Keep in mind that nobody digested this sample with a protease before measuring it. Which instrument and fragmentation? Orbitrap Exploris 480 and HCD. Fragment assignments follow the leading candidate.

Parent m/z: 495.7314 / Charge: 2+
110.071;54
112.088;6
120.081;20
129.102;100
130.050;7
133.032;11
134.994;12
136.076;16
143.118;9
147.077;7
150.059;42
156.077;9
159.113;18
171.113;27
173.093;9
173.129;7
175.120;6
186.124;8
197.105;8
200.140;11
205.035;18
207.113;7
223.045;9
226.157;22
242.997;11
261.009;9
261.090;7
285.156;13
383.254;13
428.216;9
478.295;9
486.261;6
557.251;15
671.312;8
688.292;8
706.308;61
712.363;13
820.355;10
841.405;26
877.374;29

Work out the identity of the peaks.
a2 (143.118), y1 (150.059), b2 (171.113), y2-H2O (261.090), b3 (285.156), internal PKSD (428.216), y6-H2O (688.292), y6 (706.308), b7 (712.363), y7 (820.355), b8 (841.405), y8 (877.374)

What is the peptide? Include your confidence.
LGNPKSDEM (almost certain)

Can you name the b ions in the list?
b2, b3, b7 and b8.

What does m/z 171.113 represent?
m/z 171.113: b2, the first 2 residues (LG), charge 1+.

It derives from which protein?
Myosin light polypeptide 6 (MYL6, P60660, Homo sapiens), residues 52 to 60.

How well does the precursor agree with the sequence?
The calculated value is m/z 495.7317, and the resulting error is -0.6 ppm.